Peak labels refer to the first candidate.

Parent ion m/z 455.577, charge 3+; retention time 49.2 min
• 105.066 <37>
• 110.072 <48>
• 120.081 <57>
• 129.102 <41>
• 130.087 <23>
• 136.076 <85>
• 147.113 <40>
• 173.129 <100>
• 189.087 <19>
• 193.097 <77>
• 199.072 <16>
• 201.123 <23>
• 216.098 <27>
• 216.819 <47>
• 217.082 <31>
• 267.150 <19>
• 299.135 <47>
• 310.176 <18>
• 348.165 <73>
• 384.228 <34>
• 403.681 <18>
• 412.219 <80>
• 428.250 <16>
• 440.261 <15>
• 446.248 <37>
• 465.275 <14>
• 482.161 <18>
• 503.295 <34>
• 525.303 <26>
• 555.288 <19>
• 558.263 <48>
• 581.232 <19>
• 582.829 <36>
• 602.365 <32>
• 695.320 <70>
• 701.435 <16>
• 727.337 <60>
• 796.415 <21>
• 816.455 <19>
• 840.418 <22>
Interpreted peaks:
147.113 y_1
440.261 y_4
555.288 y_5
727.337 y_7
840.418 y_8
299.135 b_3
412.219 b_4
525.303 b_5
129.102 y_1-H2O
130.087 y_1-NH3
428.250 int SNLL
110.072 imm(H)
Best hit: PSNLLLGDDGHVK, 99%
Modifications: none
Matched intensity: 29%
Backbone bonds with an ion: 7 of 12
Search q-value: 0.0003
Protein's organism: Mus musculus
Order not shown by the fragments: P1-N3, G7-D8, G10-V12

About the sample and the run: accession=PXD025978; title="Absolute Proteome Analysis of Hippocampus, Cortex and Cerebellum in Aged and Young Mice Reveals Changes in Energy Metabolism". Species: Mus musculus. Experimental condition: strain: C57BL/10J; extract: SDS lysate, MED FASP LysC and trypsin digest. Proteins were digested with trypsin. Setup: Q Exactive HF, HCD.